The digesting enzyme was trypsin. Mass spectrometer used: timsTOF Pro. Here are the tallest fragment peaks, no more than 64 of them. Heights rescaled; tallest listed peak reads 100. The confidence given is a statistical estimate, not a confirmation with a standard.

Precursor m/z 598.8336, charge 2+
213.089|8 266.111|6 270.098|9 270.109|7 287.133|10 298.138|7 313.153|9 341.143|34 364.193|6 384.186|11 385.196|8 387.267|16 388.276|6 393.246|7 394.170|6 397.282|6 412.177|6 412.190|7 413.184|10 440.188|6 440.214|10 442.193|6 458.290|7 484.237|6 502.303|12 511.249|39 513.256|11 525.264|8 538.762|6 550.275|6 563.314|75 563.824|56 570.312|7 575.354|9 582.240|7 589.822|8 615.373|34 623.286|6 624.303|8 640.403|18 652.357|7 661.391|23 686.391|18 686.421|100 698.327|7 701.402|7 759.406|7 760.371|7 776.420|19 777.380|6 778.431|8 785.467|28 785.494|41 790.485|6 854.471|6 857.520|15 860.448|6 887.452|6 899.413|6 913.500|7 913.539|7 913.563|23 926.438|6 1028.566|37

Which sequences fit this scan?
APDGAVALDLVR 99%

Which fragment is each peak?
* 686.421 = y6
* 563.314 = y11 2+
* 785.494 = y7
* 511.249 = b6
* 1028.566 = y10
* 615.373 = y5
* 341.143 = b4
* 387.267 = y3
* 502.303 = y4
* 384.186 = a5
* 440.214 = internal PDGAV
* 589.822 = p-H2O 2+
* 393.246 = y7 2+
* 913.539 = y9
* 270.109 = internal PDG
* 266.111 = b3-H2O
* 412.177 = b5
* 394.170 = b5-H2O